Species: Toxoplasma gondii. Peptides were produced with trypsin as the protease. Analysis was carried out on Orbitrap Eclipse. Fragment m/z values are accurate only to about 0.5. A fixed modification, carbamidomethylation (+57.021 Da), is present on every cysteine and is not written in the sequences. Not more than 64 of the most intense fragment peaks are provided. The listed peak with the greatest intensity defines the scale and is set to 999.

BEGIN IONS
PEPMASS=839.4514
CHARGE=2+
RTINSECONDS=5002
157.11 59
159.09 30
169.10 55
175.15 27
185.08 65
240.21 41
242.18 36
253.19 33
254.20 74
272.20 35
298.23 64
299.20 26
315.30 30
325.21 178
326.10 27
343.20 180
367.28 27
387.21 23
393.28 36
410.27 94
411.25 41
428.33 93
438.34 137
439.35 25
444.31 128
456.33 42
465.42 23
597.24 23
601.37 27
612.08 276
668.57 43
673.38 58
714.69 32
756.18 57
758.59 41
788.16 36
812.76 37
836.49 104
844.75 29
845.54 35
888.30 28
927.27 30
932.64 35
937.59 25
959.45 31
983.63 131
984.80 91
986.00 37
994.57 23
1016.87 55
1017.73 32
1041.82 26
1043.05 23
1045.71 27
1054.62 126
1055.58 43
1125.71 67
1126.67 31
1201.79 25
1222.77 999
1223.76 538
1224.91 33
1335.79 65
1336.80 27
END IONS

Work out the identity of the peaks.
{"y1": 175.15, "b2": 185.08, "b3": 242.18, "a4": 315.30, "b4-H2O": 325.21, "b4": 343.20, "y3": 387.21, "a5": 428.33, "b5-H2O": 438.34, "b5-H2O M+1": 439.35, "y4": 444.31, "b5": 456.33, "y11 2+": 612.08, "y12 2+": 668.57, "y6": 673.38, "y7": 836.49, "y8": 983.63, "y8 M+1": 984.80, "y9": 1054.62, "y9 M+1": 1055.58, "y10": 1125.71, "y10 M+1": 1126.67, "y11": 1222.77, "y11 M+1": 1223.76, "y12": 1335.79, "y12 M+1": 1336.80}

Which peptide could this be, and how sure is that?
ALGTLPAAFYNDGVLR - confident, 99%

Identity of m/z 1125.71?
The signal at m/z 1125.71 corresponds to y10, namely the last 10 residues (AAFYNDGVLR), charge 1+.